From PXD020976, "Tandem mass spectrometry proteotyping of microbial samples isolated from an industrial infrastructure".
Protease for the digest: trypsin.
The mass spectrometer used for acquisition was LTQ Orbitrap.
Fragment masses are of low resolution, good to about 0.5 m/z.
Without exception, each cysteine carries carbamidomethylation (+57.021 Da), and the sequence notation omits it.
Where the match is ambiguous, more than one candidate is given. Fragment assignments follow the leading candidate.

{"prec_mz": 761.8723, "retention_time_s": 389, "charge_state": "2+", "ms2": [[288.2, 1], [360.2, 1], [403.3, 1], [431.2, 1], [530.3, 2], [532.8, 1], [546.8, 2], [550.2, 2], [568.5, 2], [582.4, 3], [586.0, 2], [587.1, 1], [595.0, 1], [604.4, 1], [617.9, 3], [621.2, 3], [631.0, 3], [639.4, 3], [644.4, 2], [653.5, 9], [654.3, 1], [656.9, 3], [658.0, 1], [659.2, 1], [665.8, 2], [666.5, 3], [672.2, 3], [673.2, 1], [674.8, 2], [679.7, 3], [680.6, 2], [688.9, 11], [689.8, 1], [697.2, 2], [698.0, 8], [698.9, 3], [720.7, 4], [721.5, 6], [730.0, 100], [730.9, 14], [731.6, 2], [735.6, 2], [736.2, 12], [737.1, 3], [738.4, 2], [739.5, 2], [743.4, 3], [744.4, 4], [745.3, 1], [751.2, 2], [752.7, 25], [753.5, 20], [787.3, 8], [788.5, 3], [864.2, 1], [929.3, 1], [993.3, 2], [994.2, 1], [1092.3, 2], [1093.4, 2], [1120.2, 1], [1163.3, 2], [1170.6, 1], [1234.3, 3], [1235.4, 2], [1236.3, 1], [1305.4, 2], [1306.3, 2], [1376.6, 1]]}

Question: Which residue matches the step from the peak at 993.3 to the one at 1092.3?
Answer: The separation is 99.0, consistent with valine (V) at residue mass 99.1.

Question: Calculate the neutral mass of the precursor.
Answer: Using (m/z − 1.00728) × 2, the mass is 1521.730 Da.

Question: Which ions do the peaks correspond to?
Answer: y8+ at 787.3; b5+ at 621.2; b6+ +D at 736.2; b8+ +KE at 993.3; b9+ +V at 1092.3; b10+ +A at 1163.3; b11+ +A at 1234.3; b12++ +A at 653.5; b13++ +A at 688.9; precursor-H2O++ at 752.7; b6+ isotope at 737.1; y8+ isotope at 788.5; b8+ isotope at 994.2; b9+ isotope at 1093.4; b11+ isotope at 1235.4

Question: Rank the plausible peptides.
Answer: MRDM(ox)ADKEVAAAAK, probability 0.98